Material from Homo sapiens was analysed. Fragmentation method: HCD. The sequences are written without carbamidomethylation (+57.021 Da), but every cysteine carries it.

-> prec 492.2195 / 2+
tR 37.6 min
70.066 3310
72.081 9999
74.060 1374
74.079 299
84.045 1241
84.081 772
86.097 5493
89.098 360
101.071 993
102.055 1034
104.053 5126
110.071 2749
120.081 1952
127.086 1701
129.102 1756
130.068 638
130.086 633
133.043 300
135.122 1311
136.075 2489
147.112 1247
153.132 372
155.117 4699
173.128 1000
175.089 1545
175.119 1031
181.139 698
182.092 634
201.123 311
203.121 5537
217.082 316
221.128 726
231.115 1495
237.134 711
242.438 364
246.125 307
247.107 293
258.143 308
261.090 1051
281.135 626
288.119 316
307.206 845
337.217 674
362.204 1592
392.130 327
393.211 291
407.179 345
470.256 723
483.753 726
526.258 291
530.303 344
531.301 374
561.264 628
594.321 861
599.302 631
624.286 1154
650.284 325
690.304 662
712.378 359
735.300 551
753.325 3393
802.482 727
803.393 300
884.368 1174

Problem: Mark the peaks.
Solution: V immonium 72.081, E-H2O immonium 84.045, K-NH3 immonium 84.081, Q immonium 101.071, E immonium 102.055, M immonium 104.053, y_1-H2O 129.102, y_1-NH3 130.086, y_1 147.112, a_2 203.121, b_2 231.115, y_2-NH3 258.143, y_3 362.204, internal MEM 392.130, y_5 624.286, y_6 753.325, y_7 884.368

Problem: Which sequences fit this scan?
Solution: VMEMMSQK, 0.99

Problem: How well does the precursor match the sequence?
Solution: A theoretical m/z of 492.2216 puts the error at -4.2 ppm.

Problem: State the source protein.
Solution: Prefoldin subunit 5 (PFDN5, Q99471), residues 131 to 138.